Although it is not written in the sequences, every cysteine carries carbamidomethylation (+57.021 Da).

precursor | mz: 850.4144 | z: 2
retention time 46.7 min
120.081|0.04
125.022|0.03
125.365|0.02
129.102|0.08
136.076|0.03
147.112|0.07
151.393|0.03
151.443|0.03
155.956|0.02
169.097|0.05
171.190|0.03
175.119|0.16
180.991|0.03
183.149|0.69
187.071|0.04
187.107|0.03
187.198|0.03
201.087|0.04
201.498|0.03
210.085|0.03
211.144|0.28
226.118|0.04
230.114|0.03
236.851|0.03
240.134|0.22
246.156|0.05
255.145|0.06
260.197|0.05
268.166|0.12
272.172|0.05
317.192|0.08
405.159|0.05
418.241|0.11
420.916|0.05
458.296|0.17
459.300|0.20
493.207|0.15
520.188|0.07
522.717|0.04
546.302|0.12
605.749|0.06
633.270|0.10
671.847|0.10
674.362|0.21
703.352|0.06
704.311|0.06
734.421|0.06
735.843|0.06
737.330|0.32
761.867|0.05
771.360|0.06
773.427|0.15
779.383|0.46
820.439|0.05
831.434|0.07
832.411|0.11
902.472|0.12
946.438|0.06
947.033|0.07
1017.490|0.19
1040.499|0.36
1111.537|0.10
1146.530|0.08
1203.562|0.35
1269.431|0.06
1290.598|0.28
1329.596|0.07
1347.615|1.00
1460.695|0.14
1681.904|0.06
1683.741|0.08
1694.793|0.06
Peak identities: 175.119 [y1 +R]; 246.156 [y2 +A]; 317.192 [y3 +A]; 418.241 [y4 +T]; 546.302 [y5 +Q]; 674.362 [y6 +Q]; 773.427 [y7 +V]; 902.472 [y8 +E]; 1017.490 [y9 +D]; 1146.530 [y10 +E]; 1203.562 [y11 +G]; 1290.598 [y12 +S]; 1347.615 [y13 +G]; 1460.695 [y14 +I]; 779.383 [y15(2+) +P]; 240.134 [b3 +AAP]; 1329.596 [y13-H2O]; 169.097 [int. AP]; 183.149 [int. PI-CO]; 187.071 [int. GE]; 211.144 [int. PI]; 230.114 [int. QT]; 268.166 [int. PIG]
Best candidate: AAPIGSGEDEVQQTAAR
Match confidence: 99%
Also possible: none in contention
Elemental formula: C69H114N22O28; Monoisotopic mass: 1698.8173 Da; Intensity explained: 58%; Backbone bonds with an ion: 15 of 16; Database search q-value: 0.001; Measured neutral mass: 1698.814 Da; Residues the ladder does not order: none

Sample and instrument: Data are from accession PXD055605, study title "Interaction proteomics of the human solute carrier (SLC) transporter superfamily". Material from Homo sapiens was analysed. The sample was digested using trypsin. Instrument = Q Exactive; fragmentation = HCD.